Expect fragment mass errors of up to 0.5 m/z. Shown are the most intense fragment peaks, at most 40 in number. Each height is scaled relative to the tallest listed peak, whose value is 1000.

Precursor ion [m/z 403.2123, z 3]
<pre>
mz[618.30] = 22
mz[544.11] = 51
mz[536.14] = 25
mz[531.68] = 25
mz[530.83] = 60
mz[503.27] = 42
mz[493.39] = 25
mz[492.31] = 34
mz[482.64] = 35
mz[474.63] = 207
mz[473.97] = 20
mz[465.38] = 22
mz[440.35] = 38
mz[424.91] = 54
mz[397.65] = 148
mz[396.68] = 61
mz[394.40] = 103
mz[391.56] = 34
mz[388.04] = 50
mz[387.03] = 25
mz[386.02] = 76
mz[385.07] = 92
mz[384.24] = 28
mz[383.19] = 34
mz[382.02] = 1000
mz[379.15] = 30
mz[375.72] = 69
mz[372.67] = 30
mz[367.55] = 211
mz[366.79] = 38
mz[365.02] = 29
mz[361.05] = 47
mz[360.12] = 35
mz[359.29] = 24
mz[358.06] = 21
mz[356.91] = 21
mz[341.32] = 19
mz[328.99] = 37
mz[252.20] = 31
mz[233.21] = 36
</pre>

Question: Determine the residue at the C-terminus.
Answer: Lysine, K.

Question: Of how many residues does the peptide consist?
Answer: Residues: 10.

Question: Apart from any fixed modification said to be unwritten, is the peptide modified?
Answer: Yes, this peptide has oxidation on M1.

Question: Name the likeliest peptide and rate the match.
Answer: M(ox)LVDTEDKLK - almost certain

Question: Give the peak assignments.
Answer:
b3: 360.12
y6++: 367.55
b8++ or y8++: 474.63
y4: 503.27

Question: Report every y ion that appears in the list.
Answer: y4 and y6.

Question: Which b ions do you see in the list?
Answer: b3.

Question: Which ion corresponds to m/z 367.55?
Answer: For m/z 367.55, the assignment is y6++: the last 6 residues (TEDKLK), charge 2+.